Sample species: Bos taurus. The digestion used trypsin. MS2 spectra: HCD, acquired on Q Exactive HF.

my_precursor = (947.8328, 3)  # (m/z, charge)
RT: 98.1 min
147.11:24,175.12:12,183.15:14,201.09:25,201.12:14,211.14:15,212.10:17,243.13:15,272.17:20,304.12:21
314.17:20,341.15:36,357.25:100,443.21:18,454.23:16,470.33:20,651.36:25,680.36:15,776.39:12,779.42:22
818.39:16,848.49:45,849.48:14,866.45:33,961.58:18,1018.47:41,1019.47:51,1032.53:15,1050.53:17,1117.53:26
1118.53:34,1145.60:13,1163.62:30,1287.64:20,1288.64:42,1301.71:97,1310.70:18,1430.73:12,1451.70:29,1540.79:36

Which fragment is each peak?
147.11 is y1 | 357.25 is y3 | 470.33 is y4 | 848.49 is y7 | 961.58 is y8 | 1301.71 is y11 | 651.36 is y11 2+ | 680.36 is b6 | 779.42 is b7 | 866.45 is b8 | 1050.53 is b10 | 1163.62 is b11 | 1310.70 is b12 | 1540.79 is b14 | 1032.53 is b10-H2O | 1145.60 is b11-H2O | 183.15 is int LP-CO | 201.12 is int SL | 211.14 is int LP | 212.10 is int PN | 243.13 is int EI | 341.15 is int EPN | 454.23 is int PNEI

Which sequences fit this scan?
* IANLMHVSPSLFTEPNEISQYLPIK - secure
Likely also present: AELEYGLVAEAEAEAAEK, charge 2, m/z 946.96; its peaks: 201.09 is b2 | 314.17 is b3 | 443.21 is b4 | 776.39 is b7 | 818.39 is y8 | 1018.47 is y10 | 1117.53 is y11 | 1287.64 is y13